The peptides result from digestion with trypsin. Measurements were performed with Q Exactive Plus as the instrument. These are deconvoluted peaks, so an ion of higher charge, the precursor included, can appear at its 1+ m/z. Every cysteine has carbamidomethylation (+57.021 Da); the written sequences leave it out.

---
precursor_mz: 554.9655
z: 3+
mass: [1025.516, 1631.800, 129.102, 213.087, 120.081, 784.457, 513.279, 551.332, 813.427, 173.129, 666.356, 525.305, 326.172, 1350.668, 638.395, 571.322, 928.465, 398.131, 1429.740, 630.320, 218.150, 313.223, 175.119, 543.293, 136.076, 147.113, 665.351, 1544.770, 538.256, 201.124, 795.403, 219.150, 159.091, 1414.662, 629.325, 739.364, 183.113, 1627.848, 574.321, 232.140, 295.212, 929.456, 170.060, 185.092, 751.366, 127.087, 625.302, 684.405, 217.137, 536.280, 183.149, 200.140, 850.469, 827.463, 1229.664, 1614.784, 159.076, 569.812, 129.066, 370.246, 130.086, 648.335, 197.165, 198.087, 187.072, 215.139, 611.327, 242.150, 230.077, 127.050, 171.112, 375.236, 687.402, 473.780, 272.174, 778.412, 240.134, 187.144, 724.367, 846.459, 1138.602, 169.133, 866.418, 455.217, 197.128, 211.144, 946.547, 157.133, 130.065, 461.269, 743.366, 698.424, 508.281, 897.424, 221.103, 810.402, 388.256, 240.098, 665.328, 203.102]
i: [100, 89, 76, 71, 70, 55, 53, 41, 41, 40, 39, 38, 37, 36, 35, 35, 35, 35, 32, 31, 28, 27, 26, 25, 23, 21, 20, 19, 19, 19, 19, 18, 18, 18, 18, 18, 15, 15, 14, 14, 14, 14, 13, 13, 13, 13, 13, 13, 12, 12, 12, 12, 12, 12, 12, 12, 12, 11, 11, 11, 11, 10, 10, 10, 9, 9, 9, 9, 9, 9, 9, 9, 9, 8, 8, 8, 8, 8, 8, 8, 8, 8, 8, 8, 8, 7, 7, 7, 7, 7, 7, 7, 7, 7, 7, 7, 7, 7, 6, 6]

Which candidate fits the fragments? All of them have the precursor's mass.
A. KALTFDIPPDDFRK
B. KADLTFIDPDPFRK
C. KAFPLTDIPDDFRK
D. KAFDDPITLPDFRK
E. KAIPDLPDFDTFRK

It's E: KAIPDLPDFDTFRK.

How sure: confident, 99%
Peaks accounted for: {"147.11": "y1", "551.33": "y4", "666.36": "y5", "813.43": "y6", "928.47": "y7", "1025.52": "y8", "1138.60": "y9", "1350.67": "y11", "200.14": "b2", "313.22": "b3", "525.31": "b5", "638.40": "b6", "850.47": "b8", "129.10": "y1-H2O", "130.09": "y1-NH3", "648.34": "y5-H2O", "795.40": "y6-H2O", "183.11": "b2-NH3", "295.21": "b3-H2O", "197.13": "b4-NH3^2", "508.28": "b5-NH3", "326.17": "IPD internal", "538.26": "PDLPD internal", "120.08": "imm. F"}